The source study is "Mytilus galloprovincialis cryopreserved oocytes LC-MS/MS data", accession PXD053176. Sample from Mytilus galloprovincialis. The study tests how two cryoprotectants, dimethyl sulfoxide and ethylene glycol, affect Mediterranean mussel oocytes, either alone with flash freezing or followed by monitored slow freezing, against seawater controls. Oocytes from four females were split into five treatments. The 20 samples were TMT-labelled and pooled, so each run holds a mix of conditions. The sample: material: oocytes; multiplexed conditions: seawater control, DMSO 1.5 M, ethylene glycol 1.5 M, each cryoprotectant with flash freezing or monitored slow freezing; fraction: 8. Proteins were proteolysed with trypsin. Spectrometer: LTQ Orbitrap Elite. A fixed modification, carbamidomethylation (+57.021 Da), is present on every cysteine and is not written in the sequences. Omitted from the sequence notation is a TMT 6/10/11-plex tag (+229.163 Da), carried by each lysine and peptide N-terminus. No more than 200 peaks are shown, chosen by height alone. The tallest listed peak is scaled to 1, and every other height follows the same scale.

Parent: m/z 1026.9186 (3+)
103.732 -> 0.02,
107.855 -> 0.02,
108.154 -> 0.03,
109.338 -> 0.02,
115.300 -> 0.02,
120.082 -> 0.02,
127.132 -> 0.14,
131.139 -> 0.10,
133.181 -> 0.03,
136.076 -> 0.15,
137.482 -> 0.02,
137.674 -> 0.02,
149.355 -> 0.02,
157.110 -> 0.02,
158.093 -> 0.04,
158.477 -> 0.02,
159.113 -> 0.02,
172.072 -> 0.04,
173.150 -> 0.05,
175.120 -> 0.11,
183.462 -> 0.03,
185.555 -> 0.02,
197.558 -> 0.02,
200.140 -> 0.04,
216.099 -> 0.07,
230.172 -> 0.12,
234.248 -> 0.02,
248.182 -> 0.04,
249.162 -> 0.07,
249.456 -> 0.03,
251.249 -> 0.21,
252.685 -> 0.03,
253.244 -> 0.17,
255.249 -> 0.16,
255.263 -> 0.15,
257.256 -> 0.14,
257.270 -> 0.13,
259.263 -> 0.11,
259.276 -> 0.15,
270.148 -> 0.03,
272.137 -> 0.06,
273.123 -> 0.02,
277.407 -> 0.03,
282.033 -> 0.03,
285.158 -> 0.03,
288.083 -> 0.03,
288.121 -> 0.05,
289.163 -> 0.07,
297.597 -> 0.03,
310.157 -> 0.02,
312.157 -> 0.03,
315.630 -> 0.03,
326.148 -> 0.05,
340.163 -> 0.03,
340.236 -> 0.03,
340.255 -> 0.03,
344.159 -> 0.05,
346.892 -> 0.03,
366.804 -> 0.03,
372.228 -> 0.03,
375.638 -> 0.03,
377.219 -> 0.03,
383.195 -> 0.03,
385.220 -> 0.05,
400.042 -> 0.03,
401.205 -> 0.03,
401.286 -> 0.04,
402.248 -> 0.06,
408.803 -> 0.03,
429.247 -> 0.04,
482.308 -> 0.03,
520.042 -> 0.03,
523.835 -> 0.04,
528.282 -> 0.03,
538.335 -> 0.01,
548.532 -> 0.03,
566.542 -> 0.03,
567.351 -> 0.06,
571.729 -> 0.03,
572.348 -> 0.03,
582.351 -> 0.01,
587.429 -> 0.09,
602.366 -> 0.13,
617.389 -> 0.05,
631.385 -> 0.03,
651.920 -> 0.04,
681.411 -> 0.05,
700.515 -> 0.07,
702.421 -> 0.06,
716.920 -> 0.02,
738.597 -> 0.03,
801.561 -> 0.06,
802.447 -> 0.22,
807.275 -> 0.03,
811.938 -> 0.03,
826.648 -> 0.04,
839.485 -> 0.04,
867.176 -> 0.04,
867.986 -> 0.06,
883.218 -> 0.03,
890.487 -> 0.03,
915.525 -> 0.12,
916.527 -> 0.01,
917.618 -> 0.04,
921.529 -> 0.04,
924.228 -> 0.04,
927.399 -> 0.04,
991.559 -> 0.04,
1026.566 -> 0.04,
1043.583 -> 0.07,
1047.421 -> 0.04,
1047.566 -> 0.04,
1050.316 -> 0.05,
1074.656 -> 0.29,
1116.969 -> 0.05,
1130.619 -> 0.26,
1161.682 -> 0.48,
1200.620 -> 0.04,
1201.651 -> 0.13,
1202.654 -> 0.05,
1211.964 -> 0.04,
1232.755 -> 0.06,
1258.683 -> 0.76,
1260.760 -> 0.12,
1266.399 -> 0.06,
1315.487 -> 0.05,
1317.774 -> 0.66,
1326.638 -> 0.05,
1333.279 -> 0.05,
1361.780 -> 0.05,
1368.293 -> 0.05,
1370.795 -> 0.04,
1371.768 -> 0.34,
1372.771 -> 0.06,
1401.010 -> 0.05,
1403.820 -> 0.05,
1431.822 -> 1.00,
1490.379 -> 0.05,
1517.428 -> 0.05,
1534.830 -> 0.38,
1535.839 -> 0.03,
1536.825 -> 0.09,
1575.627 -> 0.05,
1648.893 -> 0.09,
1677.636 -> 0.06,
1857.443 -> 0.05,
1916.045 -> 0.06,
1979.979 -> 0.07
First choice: KLTGSESVGNIYLGASQIAESLLNR 0.99
Formula: C129[13C]8H230N34[15N]2O43 | Theoretical neutral mass: 3077.7127 Da | Matched intensity: 57% | Backbone bonds with an ion: 20 of 24 | Protein: Receptor ligand binding region domain-containing protein (MGAL_10B066562, A0A8B6ECP3) | Position in protein: 168-192 | Taxon: Mytilus galloprovincialis | Measured neutral mass: 3077.734 Da | Residues whose order the peaks leave open: G4-E6, A19-E20, S21-L22
Ion assignments:
tag reporter 127.13
tag reporter 131.14
Imm-Y 136.08
y1-H2O 157.11
y1-NH3 158.09
int. GN 172.07
y1 175.12
int. SQ 216.10
tag ion 230.17
y2-NH3 272.14
int. GNI 285.16
int. AES 288.12
y2 289.16
int. GASQ 344.16
y3-NH3 385.22
int. IAES 401.21
b3++ 401.29
y3 402.25
b7-H2O++ 572.35
b1 587.43
y5 602.37
b2 700.52
b3 801.56
y7 802.45
y8 915.53
y8 13C 916.53
y9 1043.58
b6 1074.66
y10 1130.62
b7 1161.68
y11 1201.65
y11 13C 1202.65
y12 1258.68
b8 1260.76
b9 1317.77
y13 1371.77
y13 13C 1372.77
a10 1403.82
b10 1431.82
y14 1534.83
y14 13C 1535.84